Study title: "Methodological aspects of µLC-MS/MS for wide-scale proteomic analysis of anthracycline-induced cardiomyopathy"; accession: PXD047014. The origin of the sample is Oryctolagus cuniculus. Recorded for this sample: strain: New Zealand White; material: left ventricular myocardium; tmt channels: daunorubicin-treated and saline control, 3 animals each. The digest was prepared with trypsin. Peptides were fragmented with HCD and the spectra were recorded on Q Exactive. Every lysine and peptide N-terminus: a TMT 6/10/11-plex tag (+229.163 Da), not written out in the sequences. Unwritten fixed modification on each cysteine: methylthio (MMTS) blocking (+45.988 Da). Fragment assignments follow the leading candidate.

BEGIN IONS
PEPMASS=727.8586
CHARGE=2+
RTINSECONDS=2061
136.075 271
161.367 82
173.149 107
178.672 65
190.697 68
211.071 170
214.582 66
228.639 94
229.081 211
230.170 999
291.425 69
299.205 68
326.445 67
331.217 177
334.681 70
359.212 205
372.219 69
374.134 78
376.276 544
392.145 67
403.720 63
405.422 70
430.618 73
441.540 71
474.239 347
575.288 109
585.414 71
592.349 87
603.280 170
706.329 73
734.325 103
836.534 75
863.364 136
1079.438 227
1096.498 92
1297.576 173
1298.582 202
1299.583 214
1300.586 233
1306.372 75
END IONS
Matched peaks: 230.17 = whole tag | 331.22 = a1 | 359.21 = b1 | 376.28 = y1 | 474.24 = b2 | 575.29 = a3 | 592.35 = y3 | 603.28 = b3 | 706.33 = a4 | 734.33 = b4 | 863.36 = b5 | 1079.44 = b7 | 1096.50 = y7
Putative peptide: EDEMETDK
Assignment confidence: very high, 99%
Molecular formula: C54[13C]8H101N11[15N]2O24S
Precursor mass error: +1.0 ppm
Intensity explained: 53%
Source protein: Proteasome activator complex subunit 2 (PSME2, G1SIH1)